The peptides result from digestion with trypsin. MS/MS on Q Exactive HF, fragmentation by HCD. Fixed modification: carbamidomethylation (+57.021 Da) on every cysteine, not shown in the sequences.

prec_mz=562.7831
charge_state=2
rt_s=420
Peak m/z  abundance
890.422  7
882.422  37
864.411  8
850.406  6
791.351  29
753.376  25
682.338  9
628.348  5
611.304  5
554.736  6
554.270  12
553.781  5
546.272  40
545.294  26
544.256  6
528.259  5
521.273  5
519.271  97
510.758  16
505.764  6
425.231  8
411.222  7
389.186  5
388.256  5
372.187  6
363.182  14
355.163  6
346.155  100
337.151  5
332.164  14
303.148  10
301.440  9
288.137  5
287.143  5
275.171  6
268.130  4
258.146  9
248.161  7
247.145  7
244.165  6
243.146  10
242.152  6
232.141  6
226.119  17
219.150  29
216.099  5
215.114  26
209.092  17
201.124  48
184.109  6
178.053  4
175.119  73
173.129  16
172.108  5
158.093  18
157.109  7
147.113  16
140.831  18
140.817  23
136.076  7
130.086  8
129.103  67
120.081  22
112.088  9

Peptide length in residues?
Number of residues: 10.

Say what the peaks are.
129.103 = y1-H2O; 130.086 = y1-NH3; 136.076 = imm Y; 147.113 = y1; 226.119 = b2-NH3; 243.146 = b2; 248.161 = y2; 355.163 = b3-NH3; 372.187 = b3; 411.222 = y3; 505.764 = y9^2; 553.781 = precursor-H2O^2; 554.270 = precursor-NH3^2; 611.304 = y5; 682.338 = y6; 753.376 = y7; 864.411 = y8-H2O; 882.422 = y8

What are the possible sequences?
NKEAAAEYTK, 99%